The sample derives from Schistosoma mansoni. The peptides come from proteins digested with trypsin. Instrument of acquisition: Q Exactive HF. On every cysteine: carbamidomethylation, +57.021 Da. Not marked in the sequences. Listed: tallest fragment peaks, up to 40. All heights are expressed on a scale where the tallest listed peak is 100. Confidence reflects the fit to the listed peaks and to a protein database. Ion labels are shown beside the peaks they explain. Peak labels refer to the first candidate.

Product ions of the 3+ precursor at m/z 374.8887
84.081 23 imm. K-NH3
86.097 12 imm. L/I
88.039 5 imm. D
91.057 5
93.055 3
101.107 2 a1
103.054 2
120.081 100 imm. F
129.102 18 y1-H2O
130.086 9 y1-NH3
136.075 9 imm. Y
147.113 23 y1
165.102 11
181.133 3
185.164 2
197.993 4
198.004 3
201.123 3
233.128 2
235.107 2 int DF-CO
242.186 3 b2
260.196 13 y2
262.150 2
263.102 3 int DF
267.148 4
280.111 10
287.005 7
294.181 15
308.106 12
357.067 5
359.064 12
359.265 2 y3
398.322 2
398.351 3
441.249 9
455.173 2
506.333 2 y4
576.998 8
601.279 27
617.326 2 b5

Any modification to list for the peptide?
No, there is none to report.

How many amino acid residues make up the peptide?
Residues: 9.

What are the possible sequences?
KIPYDFVIK
ID confidence: 99%

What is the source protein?
Usp domain-containing protein (A0A5K4FGW4), residues 91 to 99.